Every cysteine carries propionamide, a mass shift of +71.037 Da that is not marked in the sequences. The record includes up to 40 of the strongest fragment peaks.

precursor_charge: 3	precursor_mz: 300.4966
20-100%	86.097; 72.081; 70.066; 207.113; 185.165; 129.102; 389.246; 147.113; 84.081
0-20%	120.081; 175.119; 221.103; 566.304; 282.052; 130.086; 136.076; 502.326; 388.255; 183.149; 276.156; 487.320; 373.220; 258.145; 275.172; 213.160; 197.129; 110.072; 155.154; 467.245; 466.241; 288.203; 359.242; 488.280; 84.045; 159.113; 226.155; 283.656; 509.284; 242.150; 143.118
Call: VSFGPHAGK [0.80]; something else [0.20]
Annotated peaks: imm(P) = 70.066, imm(V) = 72.081, imm(K-NH3) = 84.081, imm(H) = 110.072, imm(F) = 120.081, y1-H2O = 129.102, y1-NH3 = 130.086, y1 = 147.113, a2 = 159.113, y3-NH3 = 258.145, y3 = 275.172, y6(2+) = 283.656, y5 = 509.284, y6 = 566.304

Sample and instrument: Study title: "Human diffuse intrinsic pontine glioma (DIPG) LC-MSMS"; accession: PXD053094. The sample derives from Homo sapiens. Sample conditions: material: anti-Flag immunoprecipitate from whole-cell lysate; extract: Flag affinity pull-down, SDS-PAGE gel bands. The digesting enzyme was trypsin. Mass spectrometer: Q Exactive HF. Fragmentation method: HCD.